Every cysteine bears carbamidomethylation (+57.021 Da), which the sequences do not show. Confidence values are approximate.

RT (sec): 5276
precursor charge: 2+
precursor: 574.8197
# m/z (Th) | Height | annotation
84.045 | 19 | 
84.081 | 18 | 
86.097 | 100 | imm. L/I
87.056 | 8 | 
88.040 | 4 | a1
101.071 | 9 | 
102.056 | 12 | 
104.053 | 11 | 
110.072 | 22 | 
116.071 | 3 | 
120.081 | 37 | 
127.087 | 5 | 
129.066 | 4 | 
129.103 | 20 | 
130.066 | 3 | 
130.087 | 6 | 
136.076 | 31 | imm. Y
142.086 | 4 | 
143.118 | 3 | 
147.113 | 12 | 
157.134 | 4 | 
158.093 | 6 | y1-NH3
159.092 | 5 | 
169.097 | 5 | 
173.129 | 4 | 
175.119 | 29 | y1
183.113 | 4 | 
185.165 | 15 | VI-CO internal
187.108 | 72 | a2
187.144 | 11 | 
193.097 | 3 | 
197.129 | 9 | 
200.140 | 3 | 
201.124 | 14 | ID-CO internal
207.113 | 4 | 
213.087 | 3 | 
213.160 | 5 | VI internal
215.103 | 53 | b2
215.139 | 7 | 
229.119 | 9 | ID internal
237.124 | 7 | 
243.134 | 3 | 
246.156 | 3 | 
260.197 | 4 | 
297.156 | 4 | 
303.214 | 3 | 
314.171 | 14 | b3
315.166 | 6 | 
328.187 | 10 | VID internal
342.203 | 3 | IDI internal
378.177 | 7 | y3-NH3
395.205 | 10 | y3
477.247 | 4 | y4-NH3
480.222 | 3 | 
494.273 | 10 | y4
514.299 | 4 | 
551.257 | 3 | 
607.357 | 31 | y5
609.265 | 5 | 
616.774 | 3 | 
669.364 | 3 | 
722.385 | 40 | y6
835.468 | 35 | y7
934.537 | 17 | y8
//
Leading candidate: DVVIDIVGYR - 0.99
Mods: none
Chemical formula: C52H85N13O16
Precursor mass error: +1.0 ppm
Explained intensity: 63%
Neutral mass: 1147.625 Da
Order not fixed by the main ion series: D1-V2, G8-Y9

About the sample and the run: The digesting enzyme was trypsin. For these measurements the instrument was Q Exactive and fragmentation was done by HCD.